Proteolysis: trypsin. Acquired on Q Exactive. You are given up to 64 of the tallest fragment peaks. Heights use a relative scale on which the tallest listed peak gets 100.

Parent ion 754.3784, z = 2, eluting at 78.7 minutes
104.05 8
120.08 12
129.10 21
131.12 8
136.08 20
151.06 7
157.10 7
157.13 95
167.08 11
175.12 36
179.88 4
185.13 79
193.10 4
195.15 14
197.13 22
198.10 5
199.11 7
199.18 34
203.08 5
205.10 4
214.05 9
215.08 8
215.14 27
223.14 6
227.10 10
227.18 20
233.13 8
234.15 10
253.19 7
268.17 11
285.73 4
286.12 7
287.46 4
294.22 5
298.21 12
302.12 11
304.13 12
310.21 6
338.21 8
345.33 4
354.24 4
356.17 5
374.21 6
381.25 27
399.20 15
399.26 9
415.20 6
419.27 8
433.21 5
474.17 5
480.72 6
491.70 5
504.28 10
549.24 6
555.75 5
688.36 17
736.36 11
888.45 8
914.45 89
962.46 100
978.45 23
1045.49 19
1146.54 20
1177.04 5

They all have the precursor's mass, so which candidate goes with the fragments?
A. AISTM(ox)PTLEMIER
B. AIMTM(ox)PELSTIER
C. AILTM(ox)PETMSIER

C.

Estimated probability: 0.98
Identified fragments: 104.05 imm. M, 157.13 a2, 175.12 y1, 185.13 b2, 298.21 b3, 381.25 b4-H2O, 399.26 b4, 433.21 y7^2+, 504.28 y4, 736.36 y6, 962.46 y8, 1045.49 y9-CH4SO, 1146.54 y10-CH4SO